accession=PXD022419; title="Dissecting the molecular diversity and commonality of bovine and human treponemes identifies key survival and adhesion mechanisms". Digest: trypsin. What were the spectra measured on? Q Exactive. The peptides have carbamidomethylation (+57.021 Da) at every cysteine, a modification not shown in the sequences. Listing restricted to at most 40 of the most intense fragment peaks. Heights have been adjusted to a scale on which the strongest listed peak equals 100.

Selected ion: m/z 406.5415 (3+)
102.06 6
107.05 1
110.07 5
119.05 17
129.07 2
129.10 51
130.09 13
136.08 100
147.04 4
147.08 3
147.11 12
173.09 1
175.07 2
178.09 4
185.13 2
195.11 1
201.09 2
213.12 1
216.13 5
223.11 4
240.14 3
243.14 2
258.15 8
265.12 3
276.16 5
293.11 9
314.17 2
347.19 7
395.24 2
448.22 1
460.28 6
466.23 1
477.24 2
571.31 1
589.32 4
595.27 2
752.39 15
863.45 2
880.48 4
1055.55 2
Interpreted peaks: 136.08 is immonium Y; 129.10 is y1-H2O; 752.39 is y6; 130.09 is y1-NH3; 147.11 is y1; 293.11 is int. YE; 258.15 is y2-H2O; 347.19 is y3; 102.06 is immonium E; 460.28 is y4; 276.16 is y2; 216.13 is int. SK; 589.32 is y5; 223.11 is a2; 880.48 is y7; 147.08 is int. SS-CO; 265.12 is int. YE-CO; 201.09 is int. AE; 863.45 is y7-NH3; 477.24 is int. YELA; 314.17 is int. ELA; 185.13 is int. LA; 243.14 is int. EL; 175.07 is int. SS; 173.09 is int. AE-CO; 571.31 is y5-H2O; 466.23 is b4; 448.22 is b4-H2O
What it could be:
#1 YSSKYELAEK, probability 99%
Modified residues: none | Molecular formula: C55H84N12O19 | Calculated monoisotopic mass: 1216.5976 Da | Precursor mass error: +4.2 ppm | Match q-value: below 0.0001 | Measured neutral mass: 1216.603 Da